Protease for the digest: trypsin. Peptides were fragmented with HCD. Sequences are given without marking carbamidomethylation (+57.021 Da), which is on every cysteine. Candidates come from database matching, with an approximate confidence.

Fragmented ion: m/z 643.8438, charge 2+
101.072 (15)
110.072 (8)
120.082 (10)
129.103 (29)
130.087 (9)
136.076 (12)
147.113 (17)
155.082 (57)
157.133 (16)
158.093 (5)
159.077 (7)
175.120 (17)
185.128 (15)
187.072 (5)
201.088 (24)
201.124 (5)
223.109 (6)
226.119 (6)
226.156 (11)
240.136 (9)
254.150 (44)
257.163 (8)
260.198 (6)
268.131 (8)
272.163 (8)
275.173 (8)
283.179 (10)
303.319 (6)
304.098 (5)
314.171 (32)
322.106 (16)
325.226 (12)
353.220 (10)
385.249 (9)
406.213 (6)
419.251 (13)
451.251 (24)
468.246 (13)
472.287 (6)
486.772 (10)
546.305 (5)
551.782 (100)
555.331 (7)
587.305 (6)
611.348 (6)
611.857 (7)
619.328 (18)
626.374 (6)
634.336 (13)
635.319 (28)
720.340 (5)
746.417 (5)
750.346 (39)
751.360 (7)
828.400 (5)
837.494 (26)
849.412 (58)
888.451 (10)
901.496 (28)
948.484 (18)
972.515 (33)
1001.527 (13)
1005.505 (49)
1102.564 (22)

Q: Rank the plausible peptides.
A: {"IAPGVVDTQMQK": 0.99}

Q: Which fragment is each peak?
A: 551.78 y10^2+, 849.41 y7, 1005.51 y9, 254.15 internal PGV, 750.35 y6, 314.17 internal VVD, 129.10 y1-H2O, 635.32 y5, 1102.56 y10, 948.48 y8, 147.11 y1, 157.13 a2, 101.07 imm(Q), 185.13 b2, 468.25 internal PGVVD, 353.22 internal PGVV, 130.09 y1-NH3, 275.17 y2, 257.16 y2-H2O, 406.21 y3, 226.12 internal APG, 587.31 y11^2+

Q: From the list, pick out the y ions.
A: y1, y2, y3, y5, y6, y7, y8, y9, y10 and y11.